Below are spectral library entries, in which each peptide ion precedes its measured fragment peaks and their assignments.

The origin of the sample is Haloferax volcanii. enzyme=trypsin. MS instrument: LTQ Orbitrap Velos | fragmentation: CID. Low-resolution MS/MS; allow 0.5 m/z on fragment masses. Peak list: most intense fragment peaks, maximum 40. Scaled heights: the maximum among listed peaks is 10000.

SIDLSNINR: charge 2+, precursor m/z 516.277
(173.11) 1835 a2
(201.10) 1378 b2
(267.11) 400
(272.18) 251 y2-NH3
(289.18) 1021 y2
(316.17) 1891 b3
(401.33) 690 a4
(402.30) 745 y3
(407.08) 303
(411.37) 222 b4-H2O
(416.31) 668 y7++
(429.31) 1548 b4
(480.31) 272
(481.26) 342
(484.78) 1398
(490.20) 287
(493.90) 516
(498.49) 2002
(499.32) 2084 y4-NH3
(506.64) 516
(507.50) 3000 parent-H2O++
(508.25) 435
(552.40) 438
(603.38) 4868 y5
(604.37) 374 y5 isotope
(630.28) 266 b6
(694.52) 295
(698.48) 309 y6-H2O
(716.49) 1797 y6
(717.48) 333 y6 isotope
(725.42) 393 b7-H2O
(726.39) 307
(738.43) 1046
(743.46) 490 b7
(813.50) 280 y7-H2O
(814.46) 420 y7-NH3
(831.48) 10000 y7
(832.48) 1429 y7 isotope
(857.57) 288 b8
(858.56) 382
Reliability: confident

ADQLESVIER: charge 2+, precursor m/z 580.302
(304.13) 844 y2
(315.11) 1126 b3
(383.29) 571
(400.23) 604
(417.26) 2832 y3
(428.17) 1626 b4
(478.36) 1956
(487.29) 1992 y8++
(516.32) 1287 y4
(522.32) 770
(535.30) 648
(538.39) 679
(539.31) 758 b5-H2O
(546.34) 1053
(550.01) 745
(556.41) 2981
(557.34) 2996 b5
(558.41) 1168 b5 isotope
(562.19) 3354
(563.12) 2695
(567.89) 2062
(568.87) 845
(570.04) 989
(571.01) 7769 parent-H2O++
(571.77) 969
(603.32) 10000 y5
(604.31) 1154 y5 isotope
(613.37) 1433
(688.30) 710
(725.33) 1053 b7-H2O
(732.41) 6489 y6
(743.45) 863 b7
(754.17) 1154
(763.44) 1345
(776.53) 1263
(845.59) 2849 y7
(856.34) 813 b8
(932.46) 1302
(933.55) 635
(985.48) 645 b9
Reliability: confident

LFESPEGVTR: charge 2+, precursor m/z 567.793
(233.11) 3015 a2
(261.08) 2769 b2
(262.07) 438
(276.12) 1042 y2
(277.15) 312
(329.69) 349 y6++
(375.19) 278 y3
(390.19) 1343 b3
(432.27) 532 y4
(453.46) 327
(459.28) 597 b4-H2O
(465.83) 660
(474.60) 856
(475.28) 378
(477.23) 2162 b4
(478.19) 277 b4 isotope
(502.52) 940
(503.50) 388
(511.26) 745 y9++
(539.05) 283
(541.07) 266
(545.42) 275
(546.48) 296
(548.62) 316
(549.46) 1577
(550.37) 990
(555.65) 277
(558.00) 2947
(558.88) 4658 parent-H2O++
(658.37) 5747 y6
(659.38) 1042 y6 isotope
(703.38) 331 b6
(745.40) 6157 y7
(746.43) 1417 y7 isotope
(820.51) 361
(856.43) 843 y8-H2O
(859.41) 803 b8
(874.46) 10000 y8
(875.46) 2075 y8 isotope
(1021.41) 413 y9
Reliability: confident